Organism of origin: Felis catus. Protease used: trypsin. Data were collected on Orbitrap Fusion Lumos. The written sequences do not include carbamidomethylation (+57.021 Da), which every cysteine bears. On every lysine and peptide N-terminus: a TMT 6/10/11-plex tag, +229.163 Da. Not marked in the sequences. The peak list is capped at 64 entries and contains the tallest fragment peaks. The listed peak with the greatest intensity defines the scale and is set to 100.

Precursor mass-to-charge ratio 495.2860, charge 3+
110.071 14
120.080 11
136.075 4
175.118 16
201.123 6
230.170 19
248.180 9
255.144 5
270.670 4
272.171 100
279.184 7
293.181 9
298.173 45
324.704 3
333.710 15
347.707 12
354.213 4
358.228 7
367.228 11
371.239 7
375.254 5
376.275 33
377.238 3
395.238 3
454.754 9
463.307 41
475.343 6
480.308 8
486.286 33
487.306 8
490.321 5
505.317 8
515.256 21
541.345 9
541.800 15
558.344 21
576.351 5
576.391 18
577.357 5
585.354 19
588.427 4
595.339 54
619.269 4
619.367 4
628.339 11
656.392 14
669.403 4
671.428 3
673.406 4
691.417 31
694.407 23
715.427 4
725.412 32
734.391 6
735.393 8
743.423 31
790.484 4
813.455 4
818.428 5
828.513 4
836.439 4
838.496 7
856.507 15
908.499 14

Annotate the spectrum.
175.118 = y1 +R | 272.171 = y2 +P | 515.256 = y5 +GAD | 628.339 = y6 +I | 358.228 = b1 +Q | 486.286 = b2 +Q | 585.354 = b3 +V | 656.392 = b4 +A | 743.423 = b5 +S | 856.507 = b6 +L | 255.144 = y2-NH3 | 725.412 = b5-H2O | 838.496 = b6-H2O | 715.427 = a5 | 828.513 = a6 | 230.170 = cleaved tag

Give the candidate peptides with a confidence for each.
QQVASLIGADPR
Est. probability: 0.99
Further peaks fit a co-eluting peptide: HLDVVDLSK, 3+, precursor 495.30. Ions: 376.275 = y1 | 463.307 = y2 | 576.391 = y3 | 595.339 = b3 | 691.417 = y4 | 694.407 = b4 | 790.484 = y5 | 908.499 = b6